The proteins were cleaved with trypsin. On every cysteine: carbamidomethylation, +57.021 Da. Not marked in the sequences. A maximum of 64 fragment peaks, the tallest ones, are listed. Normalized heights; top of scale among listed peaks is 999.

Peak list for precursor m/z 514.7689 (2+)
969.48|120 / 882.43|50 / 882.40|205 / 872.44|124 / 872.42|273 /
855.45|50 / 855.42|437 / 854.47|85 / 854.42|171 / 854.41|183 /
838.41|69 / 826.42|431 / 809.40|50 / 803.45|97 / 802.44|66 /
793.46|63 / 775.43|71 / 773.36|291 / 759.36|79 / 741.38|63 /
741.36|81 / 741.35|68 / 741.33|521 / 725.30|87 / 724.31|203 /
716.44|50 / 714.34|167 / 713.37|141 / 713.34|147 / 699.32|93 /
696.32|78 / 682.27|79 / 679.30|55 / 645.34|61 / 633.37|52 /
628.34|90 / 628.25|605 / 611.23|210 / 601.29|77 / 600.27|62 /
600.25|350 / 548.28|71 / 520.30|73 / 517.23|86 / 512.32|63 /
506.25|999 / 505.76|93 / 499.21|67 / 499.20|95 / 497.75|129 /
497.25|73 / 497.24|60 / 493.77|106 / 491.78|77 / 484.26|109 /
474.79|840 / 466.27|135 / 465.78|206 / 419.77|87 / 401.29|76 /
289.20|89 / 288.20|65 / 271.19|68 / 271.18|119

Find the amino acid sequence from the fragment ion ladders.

Charge 2+ and m/z 514.7689 put the neutral mass of the precursor at 1027.523 Da.

For the y series, read from the C-terminus and start from water plus a proton (19.018):
y2 288.20: +269.18 = possibly L/I + R (order not shown)
y3 401.29: +113.09 = L/I
y? 773.36: +372.07 = a stretch of undetermined residues
y? 872.42: +99.06 = V
Mass difference, last y ion to MH+: 156.11 = R

Series: b; read from: N-terminus; start: a proton (1.007):
b? 499.21: +498.20 = a stretch of undetermined residues
b? 628.25: +129.04 = E
b? 741.33: +113.08 = L/I
b? 854.42: +113.09 = L/I
Gap between the last b ion and the whole peptide (MH+, less water): 156.10 = R

The complement of y 773.36 lies 243.03 from b 499.21: Y(+79.97)

Peptide: RVY(ph)EILR | calculated mass: 1027.522 Da. The mass differences alone cannot distinguish L from I.

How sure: 99%
Peak assignments: 288.20 [y2] | 401.29 [y3] | 773.36 [y5] | 872.42 [y6] | 499.21 [b3] | 628.25 [b4] | 741.33 [b5] | 854.42 [b6] | 271.18 [y2-NH3] | 512.32 [y4-H2O] | 611.23 [b4-NH3] | 724.31 [b5-NH3] | 600.25 [a4] | 713.34 [a5] | 826.42 [a6] | 465.78 [prec-H3PO4++] | 505.76 [prec-H2O++] | 506.25 [prec-NH3++]